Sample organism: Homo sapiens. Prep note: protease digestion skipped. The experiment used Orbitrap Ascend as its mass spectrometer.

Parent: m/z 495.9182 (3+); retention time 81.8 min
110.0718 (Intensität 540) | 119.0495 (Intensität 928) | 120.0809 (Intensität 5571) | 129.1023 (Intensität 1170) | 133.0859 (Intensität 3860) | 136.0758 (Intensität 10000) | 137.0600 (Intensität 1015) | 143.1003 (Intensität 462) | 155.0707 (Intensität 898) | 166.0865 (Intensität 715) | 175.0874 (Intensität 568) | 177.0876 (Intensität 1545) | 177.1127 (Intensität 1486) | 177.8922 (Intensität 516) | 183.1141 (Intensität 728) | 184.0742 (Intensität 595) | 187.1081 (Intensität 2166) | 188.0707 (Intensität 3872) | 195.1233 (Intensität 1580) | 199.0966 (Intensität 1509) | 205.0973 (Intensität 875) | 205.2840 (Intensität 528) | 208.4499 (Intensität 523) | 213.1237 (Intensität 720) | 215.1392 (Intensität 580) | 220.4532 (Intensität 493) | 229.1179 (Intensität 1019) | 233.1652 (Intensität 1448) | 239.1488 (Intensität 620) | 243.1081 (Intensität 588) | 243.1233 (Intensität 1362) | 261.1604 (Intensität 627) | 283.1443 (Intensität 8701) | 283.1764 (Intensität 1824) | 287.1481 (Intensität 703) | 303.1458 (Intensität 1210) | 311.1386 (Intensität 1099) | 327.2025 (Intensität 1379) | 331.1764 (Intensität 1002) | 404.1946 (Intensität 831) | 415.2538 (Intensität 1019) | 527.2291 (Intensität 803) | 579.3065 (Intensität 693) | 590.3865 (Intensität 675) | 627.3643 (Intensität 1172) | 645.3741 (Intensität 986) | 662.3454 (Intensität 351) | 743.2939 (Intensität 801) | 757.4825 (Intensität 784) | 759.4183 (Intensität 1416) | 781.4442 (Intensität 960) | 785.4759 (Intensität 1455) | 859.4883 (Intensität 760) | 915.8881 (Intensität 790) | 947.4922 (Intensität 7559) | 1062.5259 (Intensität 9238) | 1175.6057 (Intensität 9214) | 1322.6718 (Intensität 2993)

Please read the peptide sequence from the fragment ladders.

Converting the precursor at m/z 495.9182 (3+) to neutral mass gives 1484.733 Da.

Beginning at water plus a proton (19.018), read the y ions from the C-terminus:
y1 166.0865: +147.0687 = F
y2 303.1458: +137.0593 = H
y3 404.1946: +101.0488 = T
y5 645.3741: +241.1795 = a gap that may be K + L/I (this step gives no order)
y6 759.4183: +114.0442 = N
y8 947.4922: +188.0739 = a gap that may be G + M, or S + T (this step gives no order)
y9 1062.5259: +115.0337 = D
y10 1175.6057: +113.0798 = L/I
y11 1322.6718: +147.0661 = F
What is left from the last y ion to MH+: 163.07 = Y

Partial sequence: YFLD<188.0739>N<241.1795>THF. L is written for L/I.

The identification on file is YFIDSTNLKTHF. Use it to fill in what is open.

188.0739 Da is ST, whose residues add up to 188.080.
241.1795 Da is LK, whose residues add up to 241.179.
The peptide's calculated mass is 1484.730 Da.

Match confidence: secure, 99%
What each peak is: immonium H at 110.0718 | immonium F at 120.0809 | immonium Y at 136.0758 | y1 at 166.0865 | ID internal at 229.1179 | FI-CO internal at 233.1652 | FI internal at 261.1604 | a2 at 283.1443 | y2 at 303.1458 | b2 at 311.1386 | y3 at 404.1946 | y10-H2O(2+) at 579.3065 | y5-H2O at 627.3643 | y5 at 645.3741 | y6 at 759.4183 | y8 at 947.4922 | y9 at 1062.5259 | y10 at 1175.6057 | y11 at 1322.6718